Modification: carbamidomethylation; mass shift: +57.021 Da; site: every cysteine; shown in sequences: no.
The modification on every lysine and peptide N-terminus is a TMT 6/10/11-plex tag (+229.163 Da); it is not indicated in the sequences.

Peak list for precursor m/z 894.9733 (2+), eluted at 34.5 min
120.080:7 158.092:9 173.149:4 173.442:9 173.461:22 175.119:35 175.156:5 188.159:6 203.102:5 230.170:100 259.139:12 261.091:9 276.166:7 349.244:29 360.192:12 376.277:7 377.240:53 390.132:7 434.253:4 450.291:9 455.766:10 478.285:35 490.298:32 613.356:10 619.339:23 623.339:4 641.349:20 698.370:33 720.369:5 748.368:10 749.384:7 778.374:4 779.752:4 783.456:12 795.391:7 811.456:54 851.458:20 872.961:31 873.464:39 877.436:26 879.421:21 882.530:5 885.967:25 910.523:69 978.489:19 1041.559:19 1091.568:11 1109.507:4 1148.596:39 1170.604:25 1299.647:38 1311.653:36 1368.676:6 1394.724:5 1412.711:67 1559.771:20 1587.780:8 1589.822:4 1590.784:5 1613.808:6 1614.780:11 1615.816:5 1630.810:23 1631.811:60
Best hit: FTYGLVMEEITTR
ID confidence: 99%
Mods: only the fixed ones
Matched intensity: 65%
Bonds covered: 11 of 12
Residues whose order the peaks leave open: I10-T11
Peaks accounted for: y1 +R (175.12), y2 +T (276.17), y4 +IT (490.30), y5 +E (619.34), y7 +ME (879.42), y8 +V (978.49), y9 +L (1091.57), y10 +G (1148.60), y11 +Y (1311.65), b1 +F (377.24), b2 +T (478.29), b3 +Y (641.35), b4 +G (698.37), b5 +L (811.46), b6 +V (910.52), b7 +M (1041.56), b8 +E (1170.60), b9 +E (1299.65), y1-NH3 (158.09), y2-NH3 (259.14), y3-NH3 (360.19), b3-H2O (623.34), b10-H2O (1394.72), a1 (349.24), a2 (450.29), a3 (613.36), a5 (783.46), a6 (882.53), parent-H2O++ (885.97), internal-TT (203.10), internal-ME (261.09), internal-MEE (390.13), imm(F) (120.08), intact tag (230.17)

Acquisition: The origin of the sample is Arabidopsis thaliana. Experimental condition: material: seedling. Proteins were digested with trypsin. Run on Q Exactive, fragmented with HCD.